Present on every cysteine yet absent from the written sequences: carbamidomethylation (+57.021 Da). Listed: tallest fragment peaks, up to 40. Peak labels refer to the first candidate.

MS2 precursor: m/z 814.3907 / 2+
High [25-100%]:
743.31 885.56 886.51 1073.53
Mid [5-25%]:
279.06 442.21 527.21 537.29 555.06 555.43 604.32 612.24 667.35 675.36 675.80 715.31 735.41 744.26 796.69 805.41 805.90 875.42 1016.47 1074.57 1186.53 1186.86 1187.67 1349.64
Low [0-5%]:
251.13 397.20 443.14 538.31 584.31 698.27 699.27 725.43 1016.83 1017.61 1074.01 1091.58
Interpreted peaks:
y6: 604.32
y7 +A: 675.36
y9 +PL: 885.56
y10 +M: 1016.47
y11 +G: 1073.53
y12 +L: 1186.53
y13 +Y: 1349.64
y13++: 675.80
b2 +FM: 279.06
b3 +Y: 442.21
b4 +L: 555.43
b5 +G: 612.24
b6 +M: 743.31
b6-H2O: 725.43
a2: 251.13
a4: 527.21
a5: 584.31
a6: 715.31
b4-H2O or y11++: 537.29
precursor-H2O++: 805.41
b3 M+1: 443.14
b6 M+1: 744.26
y9 M+1: 886.51
Peptide candidates:
* FMYLGMPLADGDVAK, probability 99%
Intensity explained: 78%
Bond coverage: 7 of 14
Observed mass: 1626.767 Da

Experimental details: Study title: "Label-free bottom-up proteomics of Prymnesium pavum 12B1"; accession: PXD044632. organism=Prymnesium parvum. Sample details: strain: 12B1; material: lyophilized cell pellet; extract: tryptic peptides (urea/SDS lysate). Cleaved with trypsin. The instrument in this experiment was Orbitrap Fusion; ions were fragmented by CID. Expect fragment mass errors of up to 0.5 m/z.